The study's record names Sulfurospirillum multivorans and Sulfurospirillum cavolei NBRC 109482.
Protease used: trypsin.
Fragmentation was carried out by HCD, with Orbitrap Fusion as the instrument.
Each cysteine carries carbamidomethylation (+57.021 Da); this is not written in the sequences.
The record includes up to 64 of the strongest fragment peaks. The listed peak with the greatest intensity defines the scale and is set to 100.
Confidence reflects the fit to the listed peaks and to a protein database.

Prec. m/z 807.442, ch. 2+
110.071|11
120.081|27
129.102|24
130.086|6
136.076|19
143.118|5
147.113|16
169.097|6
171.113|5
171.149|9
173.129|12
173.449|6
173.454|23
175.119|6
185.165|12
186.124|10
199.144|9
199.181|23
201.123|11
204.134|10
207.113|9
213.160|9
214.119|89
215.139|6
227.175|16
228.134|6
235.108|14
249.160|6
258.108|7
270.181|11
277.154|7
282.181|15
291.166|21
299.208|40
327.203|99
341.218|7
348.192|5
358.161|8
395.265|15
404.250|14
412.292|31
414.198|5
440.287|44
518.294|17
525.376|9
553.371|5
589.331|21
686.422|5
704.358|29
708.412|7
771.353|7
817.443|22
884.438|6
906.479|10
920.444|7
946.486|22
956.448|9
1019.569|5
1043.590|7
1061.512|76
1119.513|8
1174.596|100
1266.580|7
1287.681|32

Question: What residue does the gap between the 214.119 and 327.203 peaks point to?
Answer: The spacing comes out at 113.084. That corresponds to leucine or isoleucine (L/I), residue mass 113.084.

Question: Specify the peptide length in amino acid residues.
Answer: Number of residues: 16.

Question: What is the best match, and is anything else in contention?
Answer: GGVLILDEIDANLSGK (99%)

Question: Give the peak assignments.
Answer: 147.113: y1; 204.134: y2; 291.166: y3; 404.250: y4; 518.294: y5; 589.331: y6; 704.358: y7; 817.443: y8; 946.486: y9; 1061.512: y10; 1174.596: y11; 1287.681: y12; 214.119: b3; 327.203: b4; 440.287: b5; 553.371: b6; 129.102: y1-H2O; 130.086: y1-NH3; 186.124: a3; 299.208: a4; 412.292: a5; 525.376: a6; 173.129: int. LS-CO; 185.165: int. VL-CO; 199.181: int. LI-CO; 201.123: int. LS; 213.160: int. VL; 227.175: int. LI; 228.134: int. NL; 270.181: int. GVL; 358.161: int. LDE; 414.198: int. IDAN

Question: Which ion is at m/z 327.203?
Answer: The ion at m/z 327.203 is b4, corresponding to the first 4 residues (GGVL), charge 1+.